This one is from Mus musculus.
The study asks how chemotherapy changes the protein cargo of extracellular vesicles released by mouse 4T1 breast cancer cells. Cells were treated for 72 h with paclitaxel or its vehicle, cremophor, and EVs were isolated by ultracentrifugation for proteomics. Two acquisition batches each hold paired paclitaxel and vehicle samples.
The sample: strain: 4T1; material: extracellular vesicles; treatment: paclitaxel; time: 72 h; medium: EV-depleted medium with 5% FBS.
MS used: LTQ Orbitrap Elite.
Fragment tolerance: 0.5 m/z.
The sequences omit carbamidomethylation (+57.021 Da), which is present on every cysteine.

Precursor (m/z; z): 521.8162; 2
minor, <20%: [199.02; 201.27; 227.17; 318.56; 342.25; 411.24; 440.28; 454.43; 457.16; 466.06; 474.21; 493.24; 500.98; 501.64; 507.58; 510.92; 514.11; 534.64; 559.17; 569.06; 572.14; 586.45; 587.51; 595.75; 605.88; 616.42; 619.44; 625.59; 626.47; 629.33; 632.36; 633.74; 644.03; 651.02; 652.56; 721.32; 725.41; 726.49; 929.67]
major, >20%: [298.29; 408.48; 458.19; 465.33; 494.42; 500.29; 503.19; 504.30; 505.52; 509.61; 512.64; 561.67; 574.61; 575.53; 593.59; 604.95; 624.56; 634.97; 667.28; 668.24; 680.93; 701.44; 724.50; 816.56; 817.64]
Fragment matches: no assignments
Sequence: none found
Measured neutral mass: 1041.618 Da